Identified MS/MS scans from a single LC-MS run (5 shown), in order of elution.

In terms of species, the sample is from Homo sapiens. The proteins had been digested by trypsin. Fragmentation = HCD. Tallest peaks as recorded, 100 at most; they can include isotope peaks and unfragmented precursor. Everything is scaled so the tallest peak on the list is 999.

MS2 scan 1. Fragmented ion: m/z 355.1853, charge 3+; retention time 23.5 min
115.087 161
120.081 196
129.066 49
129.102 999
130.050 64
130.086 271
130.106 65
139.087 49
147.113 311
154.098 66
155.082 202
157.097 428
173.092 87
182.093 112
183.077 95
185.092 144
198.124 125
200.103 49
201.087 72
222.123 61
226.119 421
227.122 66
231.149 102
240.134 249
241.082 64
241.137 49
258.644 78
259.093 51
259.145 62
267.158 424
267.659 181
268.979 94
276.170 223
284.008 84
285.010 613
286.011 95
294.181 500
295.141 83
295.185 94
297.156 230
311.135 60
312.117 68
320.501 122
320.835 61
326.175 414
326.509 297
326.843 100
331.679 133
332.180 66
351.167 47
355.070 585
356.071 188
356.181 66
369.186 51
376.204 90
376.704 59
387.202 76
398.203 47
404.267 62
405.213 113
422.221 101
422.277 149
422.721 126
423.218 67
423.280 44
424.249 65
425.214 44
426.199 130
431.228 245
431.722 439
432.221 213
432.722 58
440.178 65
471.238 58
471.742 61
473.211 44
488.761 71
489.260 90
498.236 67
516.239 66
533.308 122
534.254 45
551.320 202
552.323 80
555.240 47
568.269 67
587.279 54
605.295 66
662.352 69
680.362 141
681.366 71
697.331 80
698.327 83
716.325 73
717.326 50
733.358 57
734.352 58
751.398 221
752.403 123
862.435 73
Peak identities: 147.113 is y1, 294.181 is y2, 422.277 is y3, 551.320 is y4, 680.362 is y5, 751.398 is y6, 376.204 is y6++, 488.761 is y8++, 326.175 is y8+++, 185.092 is b2, 129.102 is y1-H2O, 130.086 is y1-NH3, 276.170 is y2-H2O, 404.267 is y3-H2O, 533.308 is y4-H2O, 267.158 is y4-H2O++, 662.352 is y5-H2O, 331.679 is y5-H2O++, 862.435 is y7-NH3, 431.228 is y7-H2O++, 431.722 is y7-NH3++, 295.141 is b3-H2O, 157.097 is a2, 297.156 is int. PQA, 387.202 is int. EKF-H2O, 405.213 is int. EKF, 426.199 is int. PQAE, 534.254 is int. EEKF, 555.240 is int. PQAEE, 120.081 is imm F, 130.106 is y1-H2O M+1, 267.659 is y4-H2O++ M+1, 295.185 is y2 M+1, 326.509 is y8+++ M+1, 326.843 is y8+++ M+2, 332.180 is y5-H2O++ M+1, 376.704 is y6++ M+1, 423.280 is y3 M+1, 432.221 is y7-NH3++ M+1, 432.722 is y7-NH3++ M+2, 552.323 is y4 M+1, 681.366 is y5 M+1, 752.403 is y6 M+1
Top candidate: SPQAEEKFK
Match probability: 99%
Cleavages seen: 8 of 8
Neutral mass: 1062.534 Da

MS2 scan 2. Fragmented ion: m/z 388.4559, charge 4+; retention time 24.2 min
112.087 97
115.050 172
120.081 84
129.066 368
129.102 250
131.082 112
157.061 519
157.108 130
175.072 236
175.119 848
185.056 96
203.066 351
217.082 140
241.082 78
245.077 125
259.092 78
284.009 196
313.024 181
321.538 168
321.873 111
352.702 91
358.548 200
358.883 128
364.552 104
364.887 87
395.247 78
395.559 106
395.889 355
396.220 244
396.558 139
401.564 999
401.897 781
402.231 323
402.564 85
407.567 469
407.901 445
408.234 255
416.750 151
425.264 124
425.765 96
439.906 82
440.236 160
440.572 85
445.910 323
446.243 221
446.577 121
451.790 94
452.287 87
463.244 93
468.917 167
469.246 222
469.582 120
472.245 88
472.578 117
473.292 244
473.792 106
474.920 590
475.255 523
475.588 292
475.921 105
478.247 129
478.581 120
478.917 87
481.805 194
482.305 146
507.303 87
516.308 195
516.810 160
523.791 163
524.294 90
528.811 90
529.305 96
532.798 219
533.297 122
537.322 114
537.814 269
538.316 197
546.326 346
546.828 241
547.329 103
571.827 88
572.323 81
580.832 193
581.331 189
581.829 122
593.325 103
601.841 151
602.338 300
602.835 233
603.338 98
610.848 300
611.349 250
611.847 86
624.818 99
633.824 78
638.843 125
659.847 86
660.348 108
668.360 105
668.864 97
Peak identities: 175.119 is y1, 425.264 is y6++, 481.805 is y7++, 321.538 is y7+++, 546.326 is y8++, 364.552 is y8+++, 610.848 is y9++, 407.567 is y9+++, 668.360 is y10++, 445.910 is y10+++, 474.920 is y11+++, 129.066 is b2, 157.108 is y1-H2O, 352.702 is y5-NH3++, 416.750 is y6-NH3++, 473.292 is y7-NH3++, 537.322 is y8-H2O++, 537.814 is y8-NH3++, 601.841 is y9-H2O++, 602.338 is y9-NH3++, 659.847 is y10-NH3++, 112.087 is imm R-NH3, 321.873 is y7+++ M+1, 364.887 is y8+++ M+1, 407.901 is y9+++ M+1, 408.234 is y9+++ M+2, 425.765 is y6++ M+1, 446.243 is y10+++ M+1, 446.577 is y10+++ M+2, 473.792 is y7-NH3++ M+1, 475.255 is y11+++ M+1, 475.588 is y11+++ M+2, 475.921 is y11+++ M+3, 482.305 is y7++ M+1, 538.316 is y8-NH3++ M+1, 546.828 is y8++ M+1, 547.329 is y8++ M+2, 602.835 is y9-NH3++ M+1, 603.338 is y9-NH3++ M+2, 611.349 is y9++ M+1, 611.847 is y9++ M+2, 660.348 is y10-NH3++ M+1, 668.864 is y10++ M+1
Top candidate: GASDEEIKRAYRR
Match probability: 99%
Cleavages seen: 7 of 12
Neutral mass: 1549.794 Da

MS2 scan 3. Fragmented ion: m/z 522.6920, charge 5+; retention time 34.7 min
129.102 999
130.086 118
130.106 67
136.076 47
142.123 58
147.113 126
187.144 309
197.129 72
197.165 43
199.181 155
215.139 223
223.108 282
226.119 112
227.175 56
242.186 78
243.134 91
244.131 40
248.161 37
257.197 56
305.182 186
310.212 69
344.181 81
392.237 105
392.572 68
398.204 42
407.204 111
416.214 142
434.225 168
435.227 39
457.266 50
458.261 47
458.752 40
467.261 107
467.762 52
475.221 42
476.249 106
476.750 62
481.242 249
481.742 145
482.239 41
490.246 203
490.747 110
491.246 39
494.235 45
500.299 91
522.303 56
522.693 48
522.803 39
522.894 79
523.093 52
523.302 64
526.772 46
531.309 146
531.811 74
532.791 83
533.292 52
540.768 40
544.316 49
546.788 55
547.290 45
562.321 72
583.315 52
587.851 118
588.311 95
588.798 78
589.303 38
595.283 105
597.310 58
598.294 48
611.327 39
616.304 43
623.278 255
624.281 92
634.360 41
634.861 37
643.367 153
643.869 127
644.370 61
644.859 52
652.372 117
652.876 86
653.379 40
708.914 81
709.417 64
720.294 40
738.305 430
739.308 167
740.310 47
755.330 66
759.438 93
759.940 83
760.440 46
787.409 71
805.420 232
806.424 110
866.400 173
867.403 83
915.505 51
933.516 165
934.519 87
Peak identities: 147.113 is y1, 248.161 is y2, 305.182 is y3, 434.225 is y4, 562.321 is y5, 805.420 is y7, 933.516 is y8, 467.261 is y8++, 531.309 is y9++, 587.851 is y10++, 392.237 is y10+++, 652.372 is y11++, 708.914 is y12++, 759.438 is y13++, 407.204 is b3, 494.235 is b4, 623.278 is b5, 738.305 is b6, 866.400 is b7, 490.246 is b8++, 546.788 is b9++, 597.310 is b10++, 129.102 is y1-H2O, 130.086 is y1-NH3, 416.214 is y4-H2O, 787.409 is y7-H2O, 915.505 is y8-H2O, 458.261 is y8-H2O++, 458.752 is y8-NH3++, 643.367 is y11-H2O++, 720.294 is b6-H2O, 481.242 is b8-H2O++, 588.311 is b10-H2O++, 588.798 is b10-NH3++, 223.108 is a2, 595.283 is a5, 522.693 is precursor^5, 187.144 is int. LT-CO, 197.129 is int. LT-H2O, 199.181 is int. IL-CO, 215.139 is int. LT, 227.175 is int. IL, 242.186 is int. KI, 243.134 is int. IE, 244.131 is int. DK, 257.197 is int. KK, 344.181 is int. TIE, 457.266 is int. LTIE, 500.299 is int. KKGW, 136.076 is imm Y, 130.106 is y1-H2O M+1, 392.572 is y10+++ M+1, 435.227 is y4 M+1, 467.762 is y8++ M+1, 481.742 is b8-H2O++ M+1, 490.747 is b8++ M+1, 491.246 is b8++ M+2, 522.894 is precursor^5 M+1, 523.093 is precursor^5 M+2, 531.811 is y9++ M+1, 547.290 is b9++ M+1, 589.303 is b10-NH3++ M+1, 624.281 is b5 M+1, 643.869 is y11-H2O++ M+1, 644.370 is y11-H2O++ M+2, 652.876 is y11++ M+1, 653.379 is y11++ M+2, 709.417 is y12++ M+1, 739.308 is b6 M+1, 740.310 is b6 M+2, 759.940 is y13++ M+1, 760.440 is y13++ M+2, 806.424 is y7 M+1, 867.403 is b7 M+1, 934.519 is y8 M+1
Top candidate: SYRSEDKILTIEIKKGWKEGTK
Match probability: 99%
Cleavages seen: 18 of 21
Neutral mass: 2608.424 Da

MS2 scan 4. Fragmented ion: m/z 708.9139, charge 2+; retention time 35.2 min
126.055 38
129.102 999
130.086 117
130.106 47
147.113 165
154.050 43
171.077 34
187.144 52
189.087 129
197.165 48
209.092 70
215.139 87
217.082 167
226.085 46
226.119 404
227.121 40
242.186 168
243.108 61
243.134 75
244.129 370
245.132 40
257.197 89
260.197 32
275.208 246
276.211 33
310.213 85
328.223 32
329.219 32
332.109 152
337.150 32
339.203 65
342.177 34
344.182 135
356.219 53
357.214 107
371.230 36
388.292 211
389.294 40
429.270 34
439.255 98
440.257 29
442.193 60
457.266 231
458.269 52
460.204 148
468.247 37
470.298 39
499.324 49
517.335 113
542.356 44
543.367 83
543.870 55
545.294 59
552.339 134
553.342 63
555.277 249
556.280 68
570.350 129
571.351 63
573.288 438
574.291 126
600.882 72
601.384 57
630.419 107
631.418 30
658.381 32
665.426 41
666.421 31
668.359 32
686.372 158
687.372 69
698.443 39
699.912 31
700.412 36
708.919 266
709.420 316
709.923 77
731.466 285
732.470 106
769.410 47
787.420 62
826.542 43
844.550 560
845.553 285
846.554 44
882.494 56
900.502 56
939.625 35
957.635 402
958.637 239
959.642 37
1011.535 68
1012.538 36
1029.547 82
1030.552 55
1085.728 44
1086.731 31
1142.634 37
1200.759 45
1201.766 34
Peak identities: 147.113 is y1, 275.208 is y2, 388.292 is y3, 517.335 is y4, 630.419 is y5, 731.466 is y6, 844.550 is y7, 957.635 is y8, 1085.728 is y9, 543.367 is y9++, 1200.759 is y10, 600.882 is y10++, 217.082 is b2, 332.109 is b3, 460.204 is b4, 573.288 is b5, 686.372 is b6, 787.420 is b7, 900.502 is b8, 1029.547 is b9, 1142.634 is b10, 129.102 is y1-H2O, 130.086 is y1-NH3, 257.197 is y2-H2O, 499.324 is y4-H2O, 826.542 is y7-H2O, 939.625 is y8-H2O, 442.193 is b4-H2O, 555.277 is b5-H2O, 668.359 is b6-H2O, 769.410 is b7-H2O, 882.494 is b8-H2O, 1011.535 is b9-H2O, 189.087 is a2, 545.294 is a5, 658.381 is a6, 699.912 is precursor-H2O++, 700.412 is precursor-NH3++, 708.919 is precursor++, 187.144 is int. LT-CO, 215.139 is int. LT, 242.186 is int. KI, 243.134 is int. IE, 244.129 is int. DK, 310.213 is int. ILT-H2O, 328.223 is int. ILT, 344.182 is int. TIE, 356.219 is int. IEI, 357.214 is int. DKI, 371.230 is int. EIK, 457.266 is int. LTIE, 470.298 is int. DKIL, 130.106 is y1-H2O M+1, 245.132 is int. DK M+1, 276.211 is y2 M+1, 389.294 is y3 M+1, 458.269 is int. LTIE M+1, 543.870 is y9++ M+1, 556.280 is b5-H2O M+1, 574.291 is b5 M+1, 601.384 is y10++ M+1, 631.418 is y5 M+1, 687.372 is b6 M+1, 709.420 is precursor++ M+1, 709.923 is precursor++ M+2, 732.470 is y6 M+1, 845.553 is y7 M+1, 846.554 is y7 M+2, 958.637 is y8 M+1, 959.642 is y8 M+2, 1012.538 is b9-H2O M+1, 1030.552 is b9 M+1, 1086.731 is y9 M+1, 1201.766 is y10 M+1
Top candidate: SEDKILTIEIKK
Match probability: 90%
Cleavages seen: 10 of 11
Neutral mass: 1415.813 Da

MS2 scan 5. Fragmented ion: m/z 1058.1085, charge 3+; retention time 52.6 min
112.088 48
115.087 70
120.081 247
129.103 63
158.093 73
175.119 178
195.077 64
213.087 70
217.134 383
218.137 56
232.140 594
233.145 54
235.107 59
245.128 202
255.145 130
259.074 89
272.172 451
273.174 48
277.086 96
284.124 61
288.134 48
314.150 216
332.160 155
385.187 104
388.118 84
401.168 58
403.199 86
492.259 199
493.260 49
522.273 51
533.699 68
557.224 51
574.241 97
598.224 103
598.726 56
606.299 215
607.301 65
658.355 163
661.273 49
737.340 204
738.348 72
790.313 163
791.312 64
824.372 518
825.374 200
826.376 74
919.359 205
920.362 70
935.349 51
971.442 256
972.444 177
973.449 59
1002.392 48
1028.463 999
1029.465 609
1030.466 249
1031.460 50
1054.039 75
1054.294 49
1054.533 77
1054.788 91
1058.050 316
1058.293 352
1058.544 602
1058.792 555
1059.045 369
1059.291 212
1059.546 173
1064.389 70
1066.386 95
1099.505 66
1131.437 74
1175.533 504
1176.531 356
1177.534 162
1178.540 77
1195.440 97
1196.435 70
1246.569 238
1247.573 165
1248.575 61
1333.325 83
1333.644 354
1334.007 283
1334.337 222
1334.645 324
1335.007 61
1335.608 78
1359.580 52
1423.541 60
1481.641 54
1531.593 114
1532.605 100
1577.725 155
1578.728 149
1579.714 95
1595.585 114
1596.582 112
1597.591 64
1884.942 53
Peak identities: 175.119 is y1, 272.172 is y2, 492.259 is y4, 606.299 is y5, 737.340 is y6, 824.372 is y7, 971.442 is y8, 1028.463 is y9, 1175.533 is y10, 1246.569 is y11, 1577.725 is y14, 574.241 is b6, 661.273 is b7, 790.313 is b8, 919.359 is b9, 1066.386 is b10, 533.699 is b10++, 1195.440 is b11, 598.224 is b11++, 1423.541 is b13, 1595.585 is b15, 158.093 is y1-NH3, 255.145 is y2-NH3, 1002.392 is b10-CH4SO, 1131.437 is b11-CH4SO, 1531.593 is b15-CH4SO, 213.087 is int. DP, 217.134 is int. PF-CO, 235.107 is int. FS, 245.128 is int. PF, 259.074 is int. EM[+15.9949]-H2O, 277.086 is int. EM[+15.9949], 314.150 is int. PFS-H2O, 332.160 is int. PFS, 401.168 is int. IDGD, 403.199 is int. PFSA, 112.088 is imm R-NH3, 120.081 is imm F, 218.137 is int. PF-CO M+1, 273.174 is y2 M+1, 493.260 is y4 M+1, 598.726 is b11++ M+1, 607.301 is y5 M+1, 738.348 is y6 M+1, 791.312 is b8 M+1, 825.374 is y7 M+1, 826.376 is y7 M+2, 920.362 is b9 M+1, 972.444 is y8 M+1, 973.449 is y8 M+2, 1029.465 is y9 M+1, 1030.466 is y9 M+2, 1031.460 is y9 M+3, 1176.531 is y10 M+1, 1177.534 is y10 M+2, 1178.540 is y10 M+3, 1196.435 is b11 M+1, 1247.573 is y11 M+1, 1248.575 is y11 M+2, 1532.605 is b15-CH4SO M+1, 1578.728 is y14 M+1, 1596.582 is b15 M+1, 1597.591 is b15 M+2
Top candidate: MGGGRDSEEM[+15.9949]EIDGDPFSAFGFSMNGYPR
Match probability: 99%
Cleavages seen: 18 of 28
Neutral mass: 3171.304 Da